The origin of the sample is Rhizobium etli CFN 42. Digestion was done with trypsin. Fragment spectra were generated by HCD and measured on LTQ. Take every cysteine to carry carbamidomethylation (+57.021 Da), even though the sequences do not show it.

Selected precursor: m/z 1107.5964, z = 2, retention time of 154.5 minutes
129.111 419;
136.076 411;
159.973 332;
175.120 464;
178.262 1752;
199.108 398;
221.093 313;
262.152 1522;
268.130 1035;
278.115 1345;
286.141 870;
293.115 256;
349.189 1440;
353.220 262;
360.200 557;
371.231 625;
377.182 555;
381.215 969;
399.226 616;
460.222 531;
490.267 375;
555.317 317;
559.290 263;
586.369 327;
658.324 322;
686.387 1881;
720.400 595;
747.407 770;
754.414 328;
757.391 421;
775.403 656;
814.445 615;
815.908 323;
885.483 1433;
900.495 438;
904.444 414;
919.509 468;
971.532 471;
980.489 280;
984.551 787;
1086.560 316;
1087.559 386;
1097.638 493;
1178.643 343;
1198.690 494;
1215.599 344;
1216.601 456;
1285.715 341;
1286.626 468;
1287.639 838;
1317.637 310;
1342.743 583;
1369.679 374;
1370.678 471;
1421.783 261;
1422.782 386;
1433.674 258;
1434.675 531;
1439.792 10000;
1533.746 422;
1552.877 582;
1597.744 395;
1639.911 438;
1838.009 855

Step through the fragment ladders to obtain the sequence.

Charge 2+ and m/z 1107.5964 put the neutral mass of the precursor at 2213.178 Da.

Here is the y series, read from the C-terminus and starting from water plus a proton (19.018):
y1 175.120: +156.102 = R
y2 262.152: +87.032 = S
y4 490.267: +228.115 = a gap that fits D + L/I, or E + V (order open)
y6 686.387: +196.120 = a gap that fits P + V (order open)
y7 814.445: +128.058 = Q
y8 885.483: +71.038 = A
y9 984.551: +99.068 = V
y10 1097.638: +113.087 = L/I
y11 1198.690: +101.052 = T
y12 1285.715: +87.025 = S
y13 1342.743: +57.028 = G
y14 1439.792: +97.049 = P
y15 1552.877: +113.085 = L/I
y16 1639.911: +87.034 = S
Interval from the last y ion to the full peptide (MH+): 574.27 = an unread stretch

b series, N-terminal end first, starting from the mass of a proton (1.007):
b2 221.093: +220.086 = a gap that fits G + Y (order open)
b3 278.115: +57.022 = G
b4 377.182: +99.067 = V
b? 775.403: +398.221 = an unread stretch
b? 1838.009: +1062.606 = an unread stretch
Step from the final b ion to the whole peptide (MH+ - H2O): 358.17 = an unread stretch

From b 377.182, y 1639.911 and the neutral mass: 198.10 = a gap that fits P + T (order open)
From b 1838.009, y 490.267 and the neutral mass: 113.08 = L/I
From b 1838.009, y 262.152 and the neutral mass: 115.03 = D

Combined: <gap 220.086>GV<gap 198.10>SLPGSTLVAQ<gap 196.120>LDSR. These steps give only the mass of each gap. Any L could be I.

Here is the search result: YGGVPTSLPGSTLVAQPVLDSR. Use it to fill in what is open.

220.086: YG, 220.085 by calculation
198.10: PT, 198.100 by calculation
196.120: PV, 196.121 by calculation
Calculated mass 2213.169 Da; observed 2213.178 Da.

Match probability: 0.99
Peaks accounted for: 175.12 y1; 262.15 y2; 490.27 y4; 686.39 y6; 814.45 y7; 885.48 y8; 984.55 y9; 1097.64 y10; 1198.69 y11; 1285.72 y12; 1342.74 y13; 1439.79 y14; 720.40 y14++; 1552.88 y15; 1639.91 y16; 919.51 y18++; 221.09 b2; 278.12 b3; 377.18 b4; 775.40 b8; 1838.01 b19; 1421.78 y14-H2O; 757.39 b8-H2O; 349.19 a4; 747.41 a8; 199.11 int PT; 268.13 int PTS-H2O; 286.14 int PTS; 399.23 int PTSL; 555.32 int PGSTLV; 136.08 imm. Y; 1422.78 y14-H2O iso1
Probably co-isolated: YENPLYM(+15.99)AEDAGAADLIAGGR (2+), giving 293.12 b2; 360.20 y4; 586.37 y6; 900.50 y10; 971.53 y11; 1086.56 y12; 1215.60 y13; 1433.67 y15